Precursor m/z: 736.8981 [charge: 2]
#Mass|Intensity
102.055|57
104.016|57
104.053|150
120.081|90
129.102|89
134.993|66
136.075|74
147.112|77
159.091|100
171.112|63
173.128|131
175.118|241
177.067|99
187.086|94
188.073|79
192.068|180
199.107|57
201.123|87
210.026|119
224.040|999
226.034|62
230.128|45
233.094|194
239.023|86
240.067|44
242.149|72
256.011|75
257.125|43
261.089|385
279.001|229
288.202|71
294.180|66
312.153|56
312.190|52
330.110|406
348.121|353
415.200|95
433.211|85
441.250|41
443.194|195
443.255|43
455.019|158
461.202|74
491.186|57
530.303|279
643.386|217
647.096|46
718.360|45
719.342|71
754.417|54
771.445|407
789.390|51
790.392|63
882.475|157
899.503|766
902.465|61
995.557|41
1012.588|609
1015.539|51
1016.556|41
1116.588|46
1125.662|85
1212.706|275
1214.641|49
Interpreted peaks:
175.12,y(1)+
288.20,y(2)+
530.30,y(4)+
643.39,y(5)+
771.45,y(6)+
899.50,y(7)+
1012.59,y(8)+
1125.66,y(9)+
1212.71,y(10)+
261.09,b(2)+
348.12,b(3)+
461.20,b(4)+
754.42,y(6)-NH3+
882.48,y(7)-NH3+
995.56,y(8)-NH3+
330.11,b(3)-H2O+
443.19,b(4)-H2O+
233.09,a(2)+
433.21,a(4)+
173.13,internal SI-CO
201.12,internal SI
242.15,internal IQ
257.13,internal QQ
102.06,E immonium
104.05,M immonium
Best hit: MESIIQQINQLR
P(correct): 0.99
Modified residues: none | Formula: C62H109N19O20S | Monoisotopic mass: 1471.7817 Da | Bonds covered: 9 of 11 | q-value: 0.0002 | Neutral mass: 1471.782 Da

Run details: Enzymatic digestion was performed using trypsin. Mass spectrometer used: Q Exactive HF.